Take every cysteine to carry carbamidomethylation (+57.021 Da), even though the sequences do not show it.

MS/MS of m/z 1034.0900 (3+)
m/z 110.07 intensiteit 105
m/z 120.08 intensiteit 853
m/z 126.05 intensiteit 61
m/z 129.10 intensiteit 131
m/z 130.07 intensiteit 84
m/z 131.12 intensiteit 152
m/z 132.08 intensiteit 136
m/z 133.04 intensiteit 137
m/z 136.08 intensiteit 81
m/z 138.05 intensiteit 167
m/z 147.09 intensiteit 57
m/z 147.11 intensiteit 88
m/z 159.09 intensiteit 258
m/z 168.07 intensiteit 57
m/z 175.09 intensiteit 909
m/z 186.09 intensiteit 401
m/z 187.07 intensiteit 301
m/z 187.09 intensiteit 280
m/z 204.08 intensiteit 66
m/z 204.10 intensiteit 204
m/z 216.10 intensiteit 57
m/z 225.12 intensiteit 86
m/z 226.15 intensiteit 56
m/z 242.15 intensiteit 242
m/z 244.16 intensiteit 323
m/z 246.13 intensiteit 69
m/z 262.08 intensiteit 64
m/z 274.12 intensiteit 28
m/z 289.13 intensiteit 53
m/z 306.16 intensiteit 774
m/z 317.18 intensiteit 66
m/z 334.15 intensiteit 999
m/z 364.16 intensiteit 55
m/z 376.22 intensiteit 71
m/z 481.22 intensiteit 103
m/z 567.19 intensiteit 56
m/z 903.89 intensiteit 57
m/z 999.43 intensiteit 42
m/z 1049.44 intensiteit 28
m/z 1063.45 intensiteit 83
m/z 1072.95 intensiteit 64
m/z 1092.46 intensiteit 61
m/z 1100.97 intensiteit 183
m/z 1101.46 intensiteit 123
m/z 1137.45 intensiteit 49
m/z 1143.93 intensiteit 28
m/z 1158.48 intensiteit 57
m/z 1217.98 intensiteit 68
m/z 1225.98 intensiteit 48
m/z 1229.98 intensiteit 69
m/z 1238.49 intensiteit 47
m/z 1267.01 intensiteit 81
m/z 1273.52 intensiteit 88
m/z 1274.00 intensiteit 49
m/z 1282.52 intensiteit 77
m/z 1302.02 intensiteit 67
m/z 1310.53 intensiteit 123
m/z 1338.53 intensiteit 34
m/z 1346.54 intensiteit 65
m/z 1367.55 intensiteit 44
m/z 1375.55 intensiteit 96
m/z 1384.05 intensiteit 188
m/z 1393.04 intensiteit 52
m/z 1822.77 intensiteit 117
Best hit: FWFSGCNGSGNRFN[Deamidated]SEKECQETCIQG
Match confidence: doubtful, 30%
Runners-up: FWFSGCNGSGN[Deamidated]RFNSEKECQETCIQG, doubtful, 25%; FWFSGCNGSGNRFNSEKECQ[Deamidated]ETCIQG, doubtful, 20%; FWFSGCN[Deamidated]GSGNRFNSEKECQETCIQG, doubtful, 10%
Protein: Collagen alpha-1(XXVIII) chain (COL28A1, Q2UY09)
Ions assigned, taking the likeliest candidate:
y2 204.10
y3 317.18
y18++ 1072.95
y19++ 1101.46
y20++ 1158.48
y21++ 1238.49
y22++ 1267.01
y23++ 1310.53
y24++ 1384.05
b2 334.15
b3 481.22
y2-H2O 186.09
y2-NH3 187.07
y19-H2O++ 1092.46
y21-NH3++ 1229.98
y23-NH3++ 1302.02
y24-NH3++ 1375.55
a2 306.16
int IQ 242.15
int CI-CO 246.13
int TC 262.08
int CI 274.12
imm(F) 120.08
imm(C(cam)) 133.04
imm(W) 159.09

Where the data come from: The sample analysed here came from Homo sapiens. Experimental condition: material: urine; clinical group: healthy; extract: protein fraction (ultrafiltration retentate, digested); fraction: fraction 6; method: LC-MS/MS, Q Exactive. Ion dissociation was performed by HCD.